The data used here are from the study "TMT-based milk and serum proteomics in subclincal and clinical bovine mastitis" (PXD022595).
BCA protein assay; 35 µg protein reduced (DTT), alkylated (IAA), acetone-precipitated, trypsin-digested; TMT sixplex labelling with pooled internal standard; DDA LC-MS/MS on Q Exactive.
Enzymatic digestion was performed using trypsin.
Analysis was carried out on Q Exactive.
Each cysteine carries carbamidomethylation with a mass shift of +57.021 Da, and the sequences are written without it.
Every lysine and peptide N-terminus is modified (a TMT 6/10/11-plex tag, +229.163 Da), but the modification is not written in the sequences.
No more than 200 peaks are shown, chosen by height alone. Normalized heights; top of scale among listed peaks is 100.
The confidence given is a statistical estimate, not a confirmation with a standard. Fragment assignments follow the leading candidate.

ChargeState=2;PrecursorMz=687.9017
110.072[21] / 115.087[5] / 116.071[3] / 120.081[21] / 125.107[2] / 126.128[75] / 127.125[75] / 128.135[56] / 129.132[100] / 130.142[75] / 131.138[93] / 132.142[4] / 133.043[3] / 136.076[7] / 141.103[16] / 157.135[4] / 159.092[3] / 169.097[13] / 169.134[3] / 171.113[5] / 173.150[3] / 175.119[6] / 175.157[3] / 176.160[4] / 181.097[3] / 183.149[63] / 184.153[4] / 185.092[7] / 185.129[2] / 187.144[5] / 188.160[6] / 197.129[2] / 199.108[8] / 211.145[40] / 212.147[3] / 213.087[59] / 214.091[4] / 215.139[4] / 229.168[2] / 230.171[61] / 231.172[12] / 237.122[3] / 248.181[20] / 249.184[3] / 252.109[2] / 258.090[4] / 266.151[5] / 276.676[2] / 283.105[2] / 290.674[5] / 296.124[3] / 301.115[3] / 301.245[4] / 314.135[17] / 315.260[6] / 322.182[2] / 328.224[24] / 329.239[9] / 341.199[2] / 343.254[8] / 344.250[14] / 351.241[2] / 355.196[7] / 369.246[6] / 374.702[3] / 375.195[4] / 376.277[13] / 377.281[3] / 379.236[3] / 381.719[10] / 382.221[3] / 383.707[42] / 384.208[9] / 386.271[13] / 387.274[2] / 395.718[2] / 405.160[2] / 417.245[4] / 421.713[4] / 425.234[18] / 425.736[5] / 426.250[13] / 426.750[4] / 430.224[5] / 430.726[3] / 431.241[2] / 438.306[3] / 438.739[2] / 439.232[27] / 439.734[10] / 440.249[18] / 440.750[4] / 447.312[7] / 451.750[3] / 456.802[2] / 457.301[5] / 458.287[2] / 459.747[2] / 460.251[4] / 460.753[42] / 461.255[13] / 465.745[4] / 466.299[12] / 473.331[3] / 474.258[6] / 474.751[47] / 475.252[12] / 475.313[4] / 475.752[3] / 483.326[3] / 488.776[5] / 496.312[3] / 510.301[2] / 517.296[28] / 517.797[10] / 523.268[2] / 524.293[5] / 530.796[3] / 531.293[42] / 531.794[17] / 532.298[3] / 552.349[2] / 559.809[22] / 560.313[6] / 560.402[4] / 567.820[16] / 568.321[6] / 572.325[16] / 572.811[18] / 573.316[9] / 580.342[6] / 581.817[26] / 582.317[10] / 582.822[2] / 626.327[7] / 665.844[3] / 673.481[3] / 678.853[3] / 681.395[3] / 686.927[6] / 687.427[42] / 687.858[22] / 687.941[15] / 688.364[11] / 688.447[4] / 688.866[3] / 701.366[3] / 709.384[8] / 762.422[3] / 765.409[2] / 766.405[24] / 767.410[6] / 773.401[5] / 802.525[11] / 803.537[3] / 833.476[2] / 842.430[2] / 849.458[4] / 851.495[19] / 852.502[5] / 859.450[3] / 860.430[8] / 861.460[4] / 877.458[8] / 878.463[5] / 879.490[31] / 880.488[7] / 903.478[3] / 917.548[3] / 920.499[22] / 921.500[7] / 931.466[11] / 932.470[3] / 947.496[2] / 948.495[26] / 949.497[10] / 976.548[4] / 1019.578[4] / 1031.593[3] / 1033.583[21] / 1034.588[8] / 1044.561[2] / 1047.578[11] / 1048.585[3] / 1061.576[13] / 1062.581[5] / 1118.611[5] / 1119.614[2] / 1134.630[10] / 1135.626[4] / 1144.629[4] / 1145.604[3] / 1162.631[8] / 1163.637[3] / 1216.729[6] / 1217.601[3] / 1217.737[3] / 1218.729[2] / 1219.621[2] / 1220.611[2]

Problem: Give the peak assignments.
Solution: 328.224 [y3]; 496.312 [y5]; 329.239 [b1]; 466.299 [b2]; 580.342 [b3]; 709.384 [b4]; 766.405 [b5]; 383.707 [b5++]; 879.490 [b6]; 440.249 [b6++]; 976.548 [b7]; 488.776 [b7++]; 1047.578 [b8]; 524.293 [b8++]; 1144.629 [b9]; 374.702 [b5-H2O++]; 375.195 [b5-NH3++]; 431.241 [b6-H2O++]; 301.245 [a1]; 438.306 [a2]; 552.349 [a3]; 851.495 [a6]; 1019.578 [a8]; 110.072 [imm. H]; 230.171 [cleaved tag]; 126.128 [tag reporter]; 127.125 [tag reporter]; 128.135 [tag reporter]; 129.132 [tag reporter]; 130.142 [tag reporter]; 131.138 [tag reporter]; 132.142 [tag reporter isotope]; 231.172 [cleaved tag isotope]; 384.208 [b5++ isotope]; 440.750 [b6++ isotope]; 767.410 [b5 isotope]; 852.502 [a6 isotope]; 880.488 [b6 isotope]; 1048.585 [b8 isotope]

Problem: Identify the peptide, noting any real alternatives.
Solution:
1. VHNEGLPAPIV, 0.99

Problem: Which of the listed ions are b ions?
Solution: b1, b2, b3, b4, b5, b6, b7, b8 and b9.

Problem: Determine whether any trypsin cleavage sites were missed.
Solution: None.

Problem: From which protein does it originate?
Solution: Ig-like domain-containing protein (A0A3Q1M3L6), residues 229 to 239.